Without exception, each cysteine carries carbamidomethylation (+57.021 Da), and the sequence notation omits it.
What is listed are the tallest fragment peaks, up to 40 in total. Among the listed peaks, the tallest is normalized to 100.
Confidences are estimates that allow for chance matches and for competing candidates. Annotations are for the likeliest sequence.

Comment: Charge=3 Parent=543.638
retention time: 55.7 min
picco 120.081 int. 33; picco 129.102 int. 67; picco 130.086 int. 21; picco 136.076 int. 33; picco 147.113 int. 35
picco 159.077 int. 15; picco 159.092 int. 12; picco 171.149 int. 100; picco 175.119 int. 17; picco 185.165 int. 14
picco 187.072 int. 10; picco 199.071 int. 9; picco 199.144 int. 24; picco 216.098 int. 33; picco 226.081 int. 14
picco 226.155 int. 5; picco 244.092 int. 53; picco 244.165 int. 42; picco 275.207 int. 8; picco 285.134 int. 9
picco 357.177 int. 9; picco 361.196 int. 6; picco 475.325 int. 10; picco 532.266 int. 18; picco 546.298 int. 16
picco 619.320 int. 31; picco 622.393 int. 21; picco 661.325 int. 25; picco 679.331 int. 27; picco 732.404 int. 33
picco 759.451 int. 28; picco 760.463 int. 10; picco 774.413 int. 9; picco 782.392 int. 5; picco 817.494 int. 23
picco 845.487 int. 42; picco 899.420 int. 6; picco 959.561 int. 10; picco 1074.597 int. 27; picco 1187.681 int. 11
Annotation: y(1) +K at 147.11, y(2) +K at 275.21, y(4) +SL at 475.33, y(5) +F at 622.39, y(6) +H at 759.45, y(8) +SI at 959.56, y(9) +D at 1074.60, y(10) +L at 1187.68, b(2) +VV at 199.14, y(1)-H2O at 129.10, y(1)-NH3 at 130.09, a(2) at 171.15, int NEL at 357.18, imm. F at 120.08
First choice: VVNELDSIHFSLKK (99%)
Modified residues: none | Formula: C74H121N19O22 | Matched intensity: 44% | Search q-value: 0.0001 | Neutral mass: 1627.892 Da | Order not shown by the fragments: N3-E4, S7-I8, S11-L12

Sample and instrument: This sample is of Arabidopsis thaliana origin. Liquid-grown seedling roots treated with NAA; DTSSP crosslinking, microsome solubilisation in CHAPS, anti-GFP magnetic bead co-IP; short SDS-PAGE, in-gel trypsin digestion; C18 nanoLC 60 min gradient, Q Exactive HF, top-12 HCD. Conditions of this sample: strain: Col-0; material: roots; treatment: naphthyl acetic acid; dose: 5 µM; time: 3 days after treatment (17 days growth); medium: 0.3x Murashige and Skoog, 1% sucrose, liquid; extract: anti-GFP co-immunoprecipitation of crosslinked microsomes. Proteins were cut into peptides with trypsin.